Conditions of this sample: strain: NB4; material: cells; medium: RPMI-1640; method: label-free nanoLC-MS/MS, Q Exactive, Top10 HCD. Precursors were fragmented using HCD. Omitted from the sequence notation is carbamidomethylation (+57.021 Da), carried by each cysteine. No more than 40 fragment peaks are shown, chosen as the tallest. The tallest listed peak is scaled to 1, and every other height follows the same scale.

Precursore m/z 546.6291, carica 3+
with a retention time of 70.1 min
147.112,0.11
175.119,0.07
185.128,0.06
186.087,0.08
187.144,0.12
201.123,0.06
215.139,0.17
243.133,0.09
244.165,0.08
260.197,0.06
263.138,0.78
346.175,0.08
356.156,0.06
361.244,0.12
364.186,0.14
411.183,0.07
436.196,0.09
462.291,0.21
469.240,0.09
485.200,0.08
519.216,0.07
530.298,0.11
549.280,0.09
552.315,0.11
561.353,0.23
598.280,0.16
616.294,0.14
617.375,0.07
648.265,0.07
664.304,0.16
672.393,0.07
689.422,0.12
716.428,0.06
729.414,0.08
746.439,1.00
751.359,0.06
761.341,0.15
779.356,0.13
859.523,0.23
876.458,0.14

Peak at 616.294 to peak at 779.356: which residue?
A residue mass of 163.063, that of tyrosine (Y), matches the observed gap of 163.062.

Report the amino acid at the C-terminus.
Lysine [K].

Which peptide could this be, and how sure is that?
  IESGTAGYLGQVTTIK 99%

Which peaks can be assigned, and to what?
147.112 y1
186.087 int(GQ)
201.123 int(VT)
215.139 a2
243.133 b2
260.197 y2
361.244 y3
462.291 y4
598.280 b7-H2O
616.294 b7
672.393 y6-NH3
689.422 y6
729.414 y7-NH3
746.439 y7
751.359 a8
761.341 b8-H2O
779.356 b8
859.523 y8

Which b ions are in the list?
b2, b7 and b8.

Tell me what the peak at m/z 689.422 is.
The signal at m/z 689.422 corresponds to y6, namely the last 6 residues (QVTTIK), charge 1+.

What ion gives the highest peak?
You are looking at y7 at m/z 746.439, which corresponds to the last 7 residues (GQVTTIK), charge 1+.

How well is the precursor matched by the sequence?
The m/z calculates to 546.6297, so the error is -1.1 ppm.